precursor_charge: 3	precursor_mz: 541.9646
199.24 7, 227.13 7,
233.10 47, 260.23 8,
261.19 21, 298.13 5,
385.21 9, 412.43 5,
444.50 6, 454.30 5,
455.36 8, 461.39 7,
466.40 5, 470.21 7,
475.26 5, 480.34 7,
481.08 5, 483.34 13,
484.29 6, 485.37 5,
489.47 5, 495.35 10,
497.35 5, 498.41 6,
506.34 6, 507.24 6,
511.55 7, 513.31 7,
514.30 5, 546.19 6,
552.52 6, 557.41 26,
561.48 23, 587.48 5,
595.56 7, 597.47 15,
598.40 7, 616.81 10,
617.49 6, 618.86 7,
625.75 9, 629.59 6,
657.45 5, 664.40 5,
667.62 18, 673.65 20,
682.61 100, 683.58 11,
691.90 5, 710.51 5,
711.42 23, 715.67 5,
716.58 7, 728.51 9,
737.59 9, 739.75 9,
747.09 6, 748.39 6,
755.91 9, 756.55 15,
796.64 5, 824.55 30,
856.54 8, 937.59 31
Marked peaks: 260.23 y2 +LK; 557.41 y5 +IAL; 710.51 y6 +D[Cation:Ca]; 937.59 y8 +RA; 561.48 y10^2 +PS; 625.75 y11^2 +E; 682.61 y12^2 +L; 755.91 y13^2 +F; 261.19 b2 +LF; 739.75 b13^2; 233.10 a2
Proposed peptide: LFLEPSRADIALLK and a calcium ion in place of two protons (+37.947 Da), position not fixed by the fragments
Estimated probability: 90%
Also possible: none

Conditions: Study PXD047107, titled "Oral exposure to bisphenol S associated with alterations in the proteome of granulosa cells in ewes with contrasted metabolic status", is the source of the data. Species: Ovis aries. The study examines how chronic oral bisphenol S exposure (0 or 50 µg/kg/day) affects the granulosa cell proteome of ewes on restricted or well-fed diets, in a 2x2 design with 4 pooled biological replicates per group. Sample conditions: strain: Ile-de-France; material: granulosa cells from preovulatory follicles; fraction: gel band 1. The digest was prepared with trypsin. What were the spectra measured on? LTQ Orbitrap Velos. The fragment scans are low resolution (about ±0.5 m/z).